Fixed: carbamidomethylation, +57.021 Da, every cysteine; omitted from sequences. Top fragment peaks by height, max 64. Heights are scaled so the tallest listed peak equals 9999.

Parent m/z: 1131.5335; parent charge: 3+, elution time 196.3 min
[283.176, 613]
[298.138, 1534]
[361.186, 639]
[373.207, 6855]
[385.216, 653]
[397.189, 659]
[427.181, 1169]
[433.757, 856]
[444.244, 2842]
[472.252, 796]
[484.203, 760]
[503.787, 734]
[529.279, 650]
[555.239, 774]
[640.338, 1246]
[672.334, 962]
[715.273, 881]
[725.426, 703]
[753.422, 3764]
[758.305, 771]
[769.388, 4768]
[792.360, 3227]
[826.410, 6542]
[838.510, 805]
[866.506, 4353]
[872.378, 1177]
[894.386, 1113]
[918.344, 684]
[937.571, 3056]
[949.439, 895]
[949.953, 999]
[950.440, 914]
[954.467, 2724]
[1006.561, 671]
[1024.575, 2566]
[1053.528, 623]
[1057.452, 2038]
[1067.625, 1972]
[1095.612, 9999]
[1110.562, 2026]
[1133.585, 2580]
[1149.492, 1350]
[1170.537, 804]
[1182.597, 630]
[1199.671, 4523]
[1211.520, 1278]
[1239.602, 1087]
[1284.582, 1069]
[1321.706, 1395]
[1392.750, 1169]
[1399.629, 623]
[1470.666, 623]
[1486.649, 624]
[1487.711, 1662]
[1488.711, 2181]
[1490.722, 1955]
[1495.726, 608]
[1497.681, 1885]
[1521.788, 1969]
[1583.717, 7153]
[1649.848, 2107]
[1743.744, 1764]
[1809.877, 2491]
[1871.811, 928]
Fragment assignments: 298.138 internal APE; 373.207 y3; 385.216 b3; 397.189 internal PPMA; 427.181 internal PEAE; 433.757 b8^2; 444.244 y4; 472.252 b4; 484.203 internal PEAEG; 503.787 b10-H2O^2; 555.239 internal PEAEGA; 640.338 b6; 672.334 y6; 725.426 a7; 753.422 b7; 769.388 y7; 792.360 y15^2; 826.410 y8; 838.510 a8; 866.506 b8; 872.378 y16^2; 954.467 y9; 1006.561 b10-H2O; 1024.575 b10; 1053.528 y10; 1095.612 b11; 1110.562 y11; 1149.492 y22^2; 1170.537 b23^2; 1239.602 y12; 1321.706 b13; 1392.750 b14; 1399.629 y13; 1486.649 y14; 1521.788 b15; 1583.717 y15; 1649.848 b17; 1743.744 y16; 1809.877 b18; 1871.811 y18
Candidate: RVESPALLASAPEAEGACPSCEGVQGPPMAPEK
Probability correct: 99%
Molecular formula: C142H230N40O50S3
Precursor error: -1.8 ppm
Protein match: ATP-dependent DNA helicase Q5 (RECQL5, O94762)
Protein positions: 771-803
Protein's organism: Homo sapiens
Neutral mass: 3391.579 Da

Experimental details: Material from Homo sapiens was analysed. The sample: strain: K562; treatment: none (nuclear proteome); extract: nuclear extract, FASP digest; method: label-free, SAX fractionation; fraction: SAX pH 11. For digestion, trypsin was used. The peptide ions were fragmented by HCD.